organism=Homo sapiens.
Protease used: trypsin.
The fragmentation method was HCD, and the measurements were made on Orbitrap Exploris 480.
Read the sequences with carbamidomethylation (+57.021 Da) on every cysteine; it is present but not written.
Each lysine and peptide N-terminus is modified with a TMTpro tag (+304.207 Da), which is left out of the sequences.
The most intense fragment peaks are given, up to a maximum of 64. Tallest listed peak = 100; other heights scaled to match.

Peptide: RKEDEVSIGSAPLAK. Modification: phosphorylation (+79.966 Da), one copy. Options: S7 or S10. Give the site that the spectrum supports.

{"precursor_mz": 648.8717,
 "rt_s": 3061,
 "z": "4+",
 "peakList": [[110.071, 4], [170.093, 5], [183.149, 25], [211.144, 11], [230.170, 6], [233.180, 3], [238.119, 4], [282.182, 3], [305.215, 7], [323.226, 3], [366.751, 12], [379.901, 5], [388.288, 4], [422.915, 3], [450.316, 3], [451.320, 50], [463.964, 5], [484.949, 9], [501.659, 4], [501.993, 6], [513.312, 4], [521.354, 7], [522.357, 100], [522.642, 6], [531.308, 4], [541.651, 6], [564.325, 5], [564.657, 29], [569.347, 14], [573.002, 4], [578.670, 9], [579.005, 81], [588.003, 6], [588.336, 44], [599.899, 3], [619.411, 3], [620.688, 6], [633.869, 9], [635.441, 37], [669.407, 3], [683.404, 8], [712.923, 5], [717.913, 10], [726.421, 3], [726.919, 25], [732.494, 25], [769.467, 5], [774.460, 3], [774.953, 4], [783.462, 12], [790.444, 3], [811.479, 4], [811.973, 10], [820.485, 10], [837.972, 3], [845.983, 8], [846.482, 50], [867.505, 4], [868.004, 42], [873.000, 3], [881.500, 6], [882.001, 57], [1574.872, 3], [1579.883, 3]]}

S10 is the modified position, so the peptide reads RKEDEVSIGS(ph)APLAK. The fragment evidence, b7++ at 726.919, b8++ at 783.462 and b9++ at 811.973, agrees with S10 but not with S7.

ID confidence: secure, 98%
Fragment matches:
y2: 522.36
b11-H3PO4++: 882.00
y1: 451.32
b10-H3PO4++: 846.48
y3: 635.44
PL-CO internal: 183.15
b7++: 726.92
y4: 732.49
b4++: 569.35
y4++: 366.75
b8++: 783.46
PL internal: 211.14
b9++: 811.97
b7-H2O++: 717.91
b5++: 633.87
b7+++: 484.95
b6++: 683.40
whole tag: 305.22
b8+++: 522.64
b9+++: 541.65
b4+++: 379.90
b8-NH3++: 774.95
b8-H2O++: 774.46
b5+++: 422.92
APL internal: 282.18